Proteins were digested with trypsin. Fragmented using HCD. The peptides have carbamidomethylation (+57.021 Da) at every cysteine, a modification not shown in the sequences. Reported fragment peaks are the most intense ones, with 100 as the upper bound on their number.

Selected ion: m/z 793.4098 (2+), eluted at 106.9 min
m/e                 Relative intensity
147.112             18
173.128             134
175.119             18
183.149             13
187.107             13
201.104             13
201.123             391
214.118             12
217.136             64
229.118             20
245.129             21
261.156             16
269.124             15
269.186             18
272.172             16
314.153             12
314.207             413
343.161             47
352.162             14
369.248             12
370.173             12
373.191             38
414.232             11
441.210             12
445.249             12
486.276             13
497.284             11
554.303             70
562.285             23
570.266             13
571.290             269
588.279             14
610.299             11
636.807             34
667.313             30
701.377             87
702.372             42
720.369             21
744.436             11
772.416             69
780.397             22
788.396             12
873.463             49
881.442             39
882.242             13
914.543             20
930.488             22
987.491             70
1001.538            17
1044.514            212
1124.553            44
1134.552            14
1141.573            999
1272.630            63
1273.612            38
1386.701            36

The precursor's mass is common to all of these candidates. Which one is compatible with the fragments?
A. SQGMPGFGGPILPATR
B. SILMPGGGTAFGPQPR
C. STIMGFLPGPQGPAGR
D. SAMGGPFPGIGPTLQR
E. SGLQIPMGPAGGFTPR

B fits best.

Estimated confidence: 99%
Fragment ions: a2 173.13 | y1 175.12 | b2 201.12 | LM-CO internal 217.14 | LM internal 245.13 | PGGG internal 269.12 | y2 272.17 | b3 314.21 | PGGGT internal 370.17 | PGGGTA internal 441.21 | b4 445.25 | y4 497.28 | y5 554.30 | y12-H2O++ 562.29 | y12++ 571.29 | y13++ 636.81 | y6 701.38 | y7 772.42 | y8 873.46 | y9 930.49 | y10 987.49 | y11 1044.51 | y12-NH3 1124.55 | y12 1141.57 | y13 1272.63